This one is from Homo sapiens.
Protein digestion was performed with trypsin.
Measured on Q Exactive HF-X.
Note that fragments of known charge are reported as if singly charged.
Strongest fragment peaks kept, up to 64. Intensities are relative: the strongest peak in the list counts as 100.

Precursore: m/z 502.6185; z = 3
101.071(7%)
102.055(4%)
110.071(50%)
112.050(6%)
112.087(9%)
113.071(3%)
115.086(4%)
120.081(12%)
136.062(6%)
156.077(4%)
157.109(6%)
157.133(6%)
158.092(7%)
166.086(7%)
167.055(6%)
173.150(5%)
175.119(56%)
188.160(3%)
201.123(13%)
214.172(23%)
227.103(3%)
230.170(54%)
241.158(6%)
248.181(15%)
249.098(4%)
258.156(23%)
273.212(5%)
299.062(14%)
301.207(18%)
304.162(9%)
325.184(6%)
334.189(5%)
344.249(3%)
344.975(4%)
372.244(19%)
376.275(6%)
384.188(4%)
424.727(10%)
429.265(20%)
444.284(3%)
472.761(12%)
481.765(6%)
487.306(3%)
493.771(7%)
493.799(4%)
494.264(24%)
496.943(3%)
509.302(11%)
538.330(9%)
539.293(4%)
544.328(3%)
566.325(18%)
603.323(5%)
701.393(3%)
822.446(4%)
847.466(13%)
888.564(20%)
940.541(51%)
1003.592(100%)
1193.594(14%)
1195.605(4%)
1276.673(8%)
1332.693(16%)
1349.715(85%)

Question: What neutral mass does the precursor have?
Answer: 1504.834 Da = 3 × (m/z − 1.00728).

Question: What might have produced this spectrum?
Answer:
* (tmt)-AQHTFC(cam)K(tmt)R [98%]

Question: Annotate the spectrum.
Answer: 101.071 -> imm(Q), 110.071 -> imm(H), 112.087 -> imm(R-NH3), 120.081 -> imm(F), 157.109 -> y1-H2O, 158.092 -> y1-NH3, 175.119 -> y1, 230.170 -> intact tag, 273.212 -> a1, 301.207 -> b1, 325.184 -> b4-H2O++, 334.189 -> b4++, 429.265 -> b2, 496.943 -> precursor-NH3+++, 538.330 -> a3, 539.293 -> y6++, 566.325 -> b3, 603.323 -> y7++, 822.446 -> y4-NH3

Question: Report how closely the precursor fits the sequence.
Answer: Calculation gives m/z 502.6186, hence an error of -0.1 ppm.